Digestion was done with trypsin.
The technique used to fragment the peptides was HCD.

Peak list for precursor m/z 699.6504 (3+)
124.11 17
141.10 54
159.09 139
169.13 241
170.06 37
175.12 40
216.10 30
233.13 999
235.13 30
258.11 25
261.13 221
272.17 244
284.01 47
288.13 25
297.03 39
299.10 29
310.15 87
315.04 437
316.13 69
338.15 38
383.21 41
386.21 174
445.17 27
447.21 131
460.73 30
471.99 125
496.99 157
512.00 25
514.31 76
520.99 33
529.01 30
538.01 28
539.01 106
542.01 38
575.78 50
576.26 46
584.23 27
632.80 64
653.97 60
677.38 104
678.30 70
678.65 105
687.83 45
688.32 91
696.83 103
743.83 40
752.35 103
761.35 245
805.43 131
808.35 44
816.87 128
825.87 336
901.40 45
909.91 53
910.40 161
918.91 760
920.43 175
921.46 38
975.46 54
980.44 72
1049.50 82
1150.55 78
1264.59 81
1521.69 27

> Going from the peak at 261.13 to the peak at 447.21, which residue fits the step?
That is a gap of 186.08, so it matches tryptophan (W) (residue mass 186.08).

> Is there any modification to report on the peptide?
Yes. To report: oxidation on M1.

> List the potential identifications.
M[Oxidation]IWEEQNTEDQYKNPR
Est. probability: 0.99
Competing matches: none close

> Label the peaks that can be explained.
159.09 is Imm-W, 175.12 is y(1), 233.13 is a(2), 258.11 is int(EQ), 261.13 is b(2), 272.17 is y(2), 288.13 is int(WE-CO), 316.13 is int(WE), 383.21 is b(3)-CH4SO, 386.21 is y(3), 445.17 is int(WEE), 447.21 is b(3), 460.73 is y(7)(2+), 514.31 is y(4), 575.78 is y(9)(2+), 632.80 is y(10)(2+), 677.38 is y(5), 687.83 is y(11)-H2O(2+), 688.32 is y(11)-NH3(2+), 696.83 is y(11)(2+), 752.35 is y(12)-H2O(2+), 761.35 is y(12)(2+), 805.43 is y(6), 816.87 is y(13)-H2O(2+), 825.87 is y(13)(2+), 909.91 is y(14)-H2O(2+), 910.40 is y(14)-NH3(2+), 918.91 is y(14)(2+), 975.46 is y(15)(2+), 1049.50 is y(8), 1150.55 is y(9), 1264.59 is y(10), 1521.69 is y(12)

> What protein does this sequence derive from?
Zinc finger protein 563 (ZNF563, Q8TA94), residues 45 to 60.

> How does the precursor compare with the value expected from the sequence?
By calculation the m/z is 699.6496, which means an error of +1.2 ppm.